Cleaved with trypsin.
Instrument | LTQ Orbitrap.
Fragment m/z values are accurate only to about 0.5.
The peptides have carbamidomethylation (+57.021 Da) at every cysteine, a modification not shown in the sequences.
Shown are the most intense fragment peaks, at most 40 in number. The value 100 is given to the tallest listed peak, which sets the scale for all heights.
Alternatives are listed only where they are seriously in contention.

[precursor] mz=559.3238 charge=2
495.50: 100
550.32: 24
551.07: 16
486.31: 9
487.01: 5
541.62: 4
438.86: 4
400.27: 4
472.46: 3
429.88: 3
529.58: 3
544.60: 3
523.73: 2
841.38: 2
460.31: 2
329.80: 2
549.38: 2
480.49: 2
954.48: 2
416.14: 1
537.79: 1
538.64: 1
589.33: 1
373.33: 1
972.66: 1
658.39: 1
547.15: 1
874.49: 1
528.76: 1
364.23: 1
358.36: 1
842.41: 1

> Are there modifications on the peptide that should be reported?
No.

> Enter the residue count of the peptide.
9 residues.

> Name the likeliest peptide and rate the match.
SRREESLLK, 0.99

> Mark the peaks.
y3 373.33; b3 400.27; b7^2+ 429.88; b8^2+ 486.31; parent-18^2+ 550.32; b5 658.39; b7-17 841.38; b7-17 isotope 842.41

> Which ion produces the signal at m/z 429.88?
For m/z 429.88, the assignment is b7^2+: the first 7 residues (SRREESL), charge 2+.

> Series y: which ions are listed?
y3.